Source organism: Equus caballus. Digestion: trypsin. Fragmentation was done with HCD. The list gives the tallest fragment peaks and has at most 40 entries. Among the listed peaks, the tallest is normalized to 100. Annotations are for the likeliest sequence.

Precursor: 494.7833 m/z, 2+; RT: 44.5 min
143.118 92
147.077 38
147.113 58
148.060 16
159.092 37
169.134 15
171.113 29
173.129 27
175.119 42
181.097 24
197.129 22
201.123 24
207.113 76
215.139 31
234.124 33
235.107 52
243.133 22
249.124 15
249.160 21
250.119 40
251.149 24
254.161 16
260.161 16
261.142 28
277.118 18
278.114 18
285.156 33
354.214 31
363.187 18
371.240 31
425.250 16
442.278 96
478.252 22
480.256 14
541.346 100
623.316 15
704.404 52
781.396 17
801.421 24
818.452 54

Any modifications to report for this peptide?
None to report.

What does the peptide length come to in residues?
9 residues long.

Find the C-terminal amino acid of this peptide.
R = arginine.

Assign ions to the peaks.
- y1 +R, 175.119
- y3 +PV, 371.240
- y4 +A, 442.278
- y5 +V, 541.346
- y6 +Y, 704.404
- y7 +N, 818.452
- b2 +GI, 171.113
- b3 +N, 285.156
- y3-NH3, 354.214
- y4-NH3, 425.250
- y7-NH3, 801.421
- a2, 143.118
- internal PV-CO, 169.134
- internal PV, 197.129
- internal NY-CO, 250.119
- internal NY, 278.114

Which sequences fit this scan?
1) GINYVAPVR (confidence 99%)